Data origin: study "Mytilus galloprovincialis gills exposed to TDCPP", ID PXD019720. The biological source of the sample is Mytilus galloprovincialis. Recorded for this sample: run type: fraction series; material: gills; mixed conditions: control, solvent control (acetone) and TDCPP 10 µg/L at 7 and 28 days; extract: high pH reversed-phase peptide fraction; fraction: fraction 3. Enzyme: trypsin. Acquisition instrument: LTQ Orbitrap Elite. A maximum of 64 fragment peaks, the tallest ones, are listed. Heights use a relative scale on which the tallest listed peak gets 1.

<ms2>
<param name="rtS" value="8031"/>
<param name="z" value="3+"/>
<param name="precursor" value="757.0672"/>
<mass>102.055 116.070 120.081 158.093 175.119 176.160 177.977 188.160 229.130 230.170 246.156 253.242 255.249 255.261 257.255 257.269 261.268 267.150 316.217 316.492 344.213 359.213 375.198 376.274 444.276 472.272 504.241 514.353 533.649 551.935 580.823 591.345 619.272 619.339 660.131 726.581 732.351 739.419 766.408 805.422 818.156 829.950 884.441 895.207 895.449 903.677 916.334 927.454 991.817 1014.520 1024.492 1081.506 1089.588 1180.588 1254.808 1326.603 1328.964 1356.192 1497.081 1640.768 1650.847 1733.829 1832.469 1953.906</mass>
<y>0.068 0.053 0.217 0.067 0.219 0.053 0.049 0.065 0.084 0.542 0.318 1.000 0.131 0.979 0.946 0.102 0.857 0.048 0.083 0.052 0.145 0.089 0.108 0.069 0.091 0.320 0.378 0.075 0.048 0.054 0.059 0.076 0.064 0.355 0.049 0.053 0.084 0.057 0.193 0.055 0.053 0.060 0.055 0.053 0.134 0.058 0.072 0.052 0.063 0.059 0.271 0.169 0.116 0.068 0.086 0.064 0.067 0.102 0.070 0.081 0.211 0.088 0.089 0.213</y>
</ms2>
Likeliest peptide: (tmt)-NQFFEEGVK(tmt)LDEEAR - very strong, 99%
Chemical formula: C95[13C]8H159N23[15N]2O32
Calculated monoisotopic mass: 2268.1792 Da
Bond coverage: 14 of 14
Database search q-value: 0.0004
Source protein: Cilia- and flagella-associated protein 45 (MGAL_10B036346, A0A8B6EZW6)
Location: 504-518
Annotation: 175.119: y1; 246.156: y2; 375.198: y3; 504.241: y4; 619.272: y5; 732.351: y6; 1650.847: y12; 344.213: b1; 472.272: b2; 619.339: b3; 766.408: b4; 895.449: b5; 1024.492: b6; 1081.506: b7; 1180.588: b8; 158.093: y1-NH3; 229.130: y2-NH3; 316.217: a1; 444.276: a2; 591.345: a3; 514.353: internal GVK(tmt); 102.055: immonium E; 120.081: immonium F; 230.170: whole tag